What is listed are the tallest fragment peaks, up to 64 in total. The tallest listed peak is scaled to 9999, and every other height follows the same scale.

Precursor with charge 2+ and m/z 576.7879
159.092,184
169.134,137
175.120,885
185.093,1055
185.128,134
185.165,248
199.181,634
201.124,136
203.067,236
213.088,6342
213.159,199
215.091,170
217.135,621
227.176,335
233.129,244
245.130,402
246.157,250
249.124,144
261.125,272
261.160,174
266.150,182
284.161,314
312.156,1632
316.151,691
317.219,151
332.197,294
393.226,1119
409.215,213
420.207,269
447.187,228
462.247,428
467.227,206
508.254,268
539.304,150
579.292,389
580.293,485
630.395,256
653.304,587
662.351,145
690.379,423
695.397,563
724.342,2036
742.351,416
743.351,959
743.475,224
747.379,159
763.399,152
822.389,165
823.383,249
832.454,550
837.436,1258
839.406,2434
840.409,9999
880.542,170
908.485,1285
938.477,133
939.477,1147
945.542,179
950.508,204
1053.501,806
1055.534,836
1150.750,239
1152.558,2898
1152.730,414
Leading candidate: SDLIAWYER
ID confidence: fairly confident
Alternatives: none in contention
Modifications: none
Formula: C53H77N13O16
Calculated mass: 1151.5611 Da
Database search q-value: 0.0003
From protein: Acetyltransferase (SRIMR7_34695, A0ABY3ZC00)
Species: Streptomyces rimosus
Precursor neutral mass: 1151.561 Da
Annotated peaks:
159.092,184 imm. W
169.134,137 unassigned
175.120,885 y1
185.093,1055 unassigned
185.128,134 unassigned
185.165,248 unassigned
199.181,634 unassigned
201.124,136 unassigned
203.067,236 b2
213.088,6342 unassigned
213.159,199 unassigned
215.091,170 unassigned
217.135,621 unassigned
227.176,335 unassigned
233.129,244 unassigned
245.130,402 unassigned
246.157,250 unassigned
249.124,144 unassigned
261.125,272 unassigned
261.160,174 unassigned
266.150,182 unassigned
284.161,314 unassigned
312.156,1632 unassigned
316.151,691 b3
317.219,151 unassigned
332.197,294 unassigned
393.226,1119 unassigned
409.215,213 unassigned
420.207,269 unassigned
447.187,228 unassigned
462.247,428 unassigned
467.227,206 y3
508.254,268 unassigned
539.304,150 unassigned
579.292,389 unassigned
580.293,485 unassigned
630.395,256 unassigned
653.304,587 y4
662.351,145 unassigned
690.379,423 unassigned
695.397,563 unassigned
724.342,2036 y5
742.351,416 unassigned
743.351,959 unassigned
743.475,224 unassigned
747.379,159 unassigned
763.399,152 unassigned
822.389,165 unassigned
823.383,249 unassigned
832.454,550 unassigned
837.436,1258 y6
839.406,2434 unassigned
840.409,9999 unassigned
880.542,170 unassigned
908.485,1285 unassigned
938.477,133 unassigned
939.477,1147 unassigned
945.542,179 unassigned
950.508,204 y7
1053.501,806 unassigned
1055.534,836 unassigned
1150.750,239 unassigned
1152.558,2898 unassigned
1152.730,414 unassigned

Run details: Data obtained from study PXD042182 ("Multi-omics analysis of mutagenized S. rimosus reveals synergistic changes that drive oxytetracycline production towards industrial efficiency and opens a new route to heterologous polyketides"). Source species: Streptomyces rimosus subsp. rimosus. Multi-omics comparison of wild-type Streptomyces rimosus with a classical-mutagenesis oxytetracycline hyperproducer, and a derivative in which the oxytetracycline cluster was deleted, grown in mannitol minimal medium. Label-free proteomes were taken during the oxytetracycline production phase (24 h) in biological triplicates. The runs here are MaxQuant peak-list partitions that each contain spectra from all samples. Sample details: material: cells. Proteolytic enzyme: trypsin. Spectra from Q Exactive HF. Peaks come from MaxQuant's processed lists, in which most multiply charged fragments are given as 1+.